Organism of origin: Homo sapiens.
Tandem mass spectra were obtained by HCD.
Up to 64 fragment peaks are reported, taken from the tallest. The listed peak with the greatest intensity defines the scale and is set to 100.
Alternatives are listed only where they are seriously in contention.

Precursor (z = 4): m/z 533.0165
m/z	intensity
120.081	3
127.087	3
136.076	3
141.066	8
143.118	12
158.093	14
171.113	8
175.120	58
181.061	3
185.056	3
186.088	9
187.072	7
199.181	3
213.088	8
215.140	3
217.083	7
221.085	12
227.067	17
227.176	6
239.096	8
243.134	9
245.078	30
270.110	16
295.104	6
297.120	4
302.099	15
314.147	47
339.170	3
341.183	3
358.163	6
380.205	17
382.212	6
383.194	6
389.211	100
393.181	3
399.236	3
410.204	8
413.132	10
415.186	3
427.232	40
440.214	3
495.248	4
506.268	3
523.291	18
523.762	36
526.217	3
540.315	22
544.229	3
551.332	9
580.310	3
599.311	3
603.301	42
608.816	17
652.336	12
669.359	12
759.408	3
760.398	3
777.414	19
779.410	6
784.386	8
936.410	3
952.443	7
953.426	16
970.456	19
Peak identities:
m/z 143.118: internal GL-28
m/z 158.093: a2
m/z 171.113: internal GL
m/z 175.120: y1
m/z 186.088: b2
m/z 187.072: internal EG
m/z 199.181: internal LL-28
m/z 213.088: internal PD
m/z 215.140: internal LE-28
m/z 217.083: internal ED-28
m/z 227.067: internal ED-18
m/z 227.176: internal LL
m/z 243.134: internal LE
m/z 245.078: internal ED
m/z 270.110: internal GPD
m/z 297.120: b3-17
m/z 302.099: internal DEG
m/z 314.147: b3
m/z 358.163: internal LED
m/z 380.205: y6-18^2
m/z 383.194: internal LGPD
m/z 389.211: y6^2
m/z 399.236: a4
m/z 410.204: b4-17
m/z 415.186: internal DEGL
m/z 427.232: b4
m/z 495.248: y8^2
m/z 523.291: b5-17
m/z 523.762: y9^2
m/z 540.315: b5
m/z 603.301: internal PPHRD
m/z 608.816: y11^2
m/z 652.336: b6-17
m/z 669.359: b6
m/z 759.408: y6-18
m/z 777.414: y6
m/z 784.386: b7
m/z 952.443: b9-18
m/z 953.426: b9-17
m/z 970.456: b9
First choice: NAQLLEDEGLGPDPPHRDR (prob. 99%)
Mods: none
Formula: C89H141N29O32
Source protein: Disabled homolog 2-interacting protein (DAB2IP, Q5VWQ8)
Protein positions: 1010-1028
Neutral mass: 2128.037 Da
Residues whose order the peaks leave open: N1-A2, P12-D13, P14-D18